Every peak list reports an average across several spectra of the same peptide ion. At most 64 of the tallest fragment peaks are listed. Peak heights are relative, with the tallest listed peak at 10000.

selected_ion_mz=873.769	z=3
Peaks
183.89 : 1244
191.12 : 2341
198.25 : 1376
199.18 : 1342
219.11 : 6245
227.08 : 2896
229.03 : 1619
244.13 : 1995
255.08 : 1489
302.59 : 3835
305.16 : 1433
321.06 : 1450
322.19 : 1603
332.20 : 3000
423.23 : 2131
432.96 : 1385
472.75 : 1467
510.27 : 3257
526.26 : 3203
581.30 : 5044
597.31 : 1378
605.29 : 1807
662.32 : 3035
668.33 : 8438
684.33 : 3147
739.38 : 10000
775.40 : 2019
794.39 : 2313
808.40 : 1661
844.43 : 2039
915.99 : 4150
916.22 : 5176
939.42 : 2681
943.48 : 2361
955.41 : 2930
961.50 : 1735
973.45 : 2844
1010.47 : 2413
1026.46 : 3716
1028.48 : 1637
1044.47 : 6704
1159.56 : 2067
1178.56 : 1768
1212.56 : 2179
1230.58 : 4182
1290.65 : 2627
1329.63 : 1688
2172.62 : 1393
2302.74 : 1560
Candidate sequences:
1. FAIADSGLSVSELVSVAW[Trioxidation]ASASTFR, 99%
PTMs: trioxidation on W18
Theoretical neutral mass: 2618.2864 Da
Explained intensity: 62%
Organism: Escherichia coli
Stretches of unproven order: F1-A2, A4-S6, S9-V10, S11-L13, S15-V16, F24-R25
Peak labels: y2 at 322.19, y3 at 423.23, y4 at 510.27, y5 at 581.30, y6 at 668.33, y7 at 739.38, y8 at 973.45, y9 at 1044.47, y11 at 1230.58, y12 at 1329.63, b2 at 219.11, b3 at 332.20, b6 at 605.29, b7 at 662.32, b8 at 775.40, b10 at 961.50, b13 at 1290.65, y2-NH3 at 305.16, y8-H2O at 955.41, y9-H2O at 1026.46, y11-H2O at 1212.56, b9-H2O at 844.43, b10-H2O at 943.48, b12-H2O at 1159.56, a2 at 191.12

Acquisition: Derived from Escherichia coli. Peptides were fragmented with HCD.